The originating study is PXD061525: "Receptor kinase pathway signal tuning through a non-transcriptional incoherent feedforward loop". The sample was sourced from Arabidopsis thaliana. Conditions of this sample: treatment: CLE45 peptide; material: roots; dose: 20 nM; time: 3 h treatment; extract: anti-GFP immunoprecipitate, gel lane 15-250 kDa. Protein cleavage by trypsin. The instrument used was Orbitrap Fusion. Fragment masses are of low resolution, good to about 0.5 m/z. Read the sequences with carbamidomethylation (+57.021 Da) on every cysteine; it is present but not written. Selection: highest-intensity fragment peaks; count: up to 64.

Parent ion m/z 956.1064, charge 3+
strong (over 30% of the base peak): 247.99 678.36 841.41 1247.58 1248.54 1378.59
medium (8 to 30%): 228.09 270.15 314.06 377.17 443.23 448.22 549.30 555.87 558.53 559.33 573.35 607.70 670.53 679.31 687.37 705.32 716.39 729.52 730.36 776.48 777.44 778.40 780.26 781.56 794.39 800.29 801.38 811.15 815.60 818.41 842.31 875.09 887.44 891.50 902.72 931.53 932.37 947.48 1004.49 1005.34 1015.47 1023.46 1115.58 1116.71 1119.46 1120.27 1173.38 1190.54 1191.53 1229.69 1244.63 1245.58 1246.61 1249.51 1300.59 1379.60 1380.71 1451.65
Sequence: SCISEGAIIEDSLLMGADYYETATEK
Confidence: 99%
PTMs: only the fixed ones
Formula: C122H192N28O47S2
Calculated monoisotopic mass: 2865.2936 Da
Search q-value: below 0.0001
Observed mass: 2865.297 Da
Stretches of unproven order: S1-C2, I3-A7, E10-L14, T22-A23, T24-K26
Assigned peaks: 247.99: b(2)+; 377.17: y(3)+; 448.22: y(4)+ or b(4)+; 549.30: y(5)+; 678.36: y(6)+; 679.31: y(6)+ isotope; 687.37: b(7)-H2O+; 705.32: b(7)+; 800.29: b(8)-H2O+; 801.38: b(8)-H2O+ isotope; 818.41: b(8)+; 841.41: y(7)+; 842.31: y(7)+ isotope; 931.53: b(9)+; 1004.49: y(8)+; 1005.34: y(8)+ isotope; 1119.46: y(9)+; 1120.27: y(9)+ isotope; 1190.54: y(10)+; 1191.53: y(10)+ isotope; 1244.63: b(12)-H2O+ or y(23)-H2O++; 1247.58: y(11)+; 1248.54: y(11)+ isotope; 1378.59: y(12)+; 1379.60: y(12)+ isotope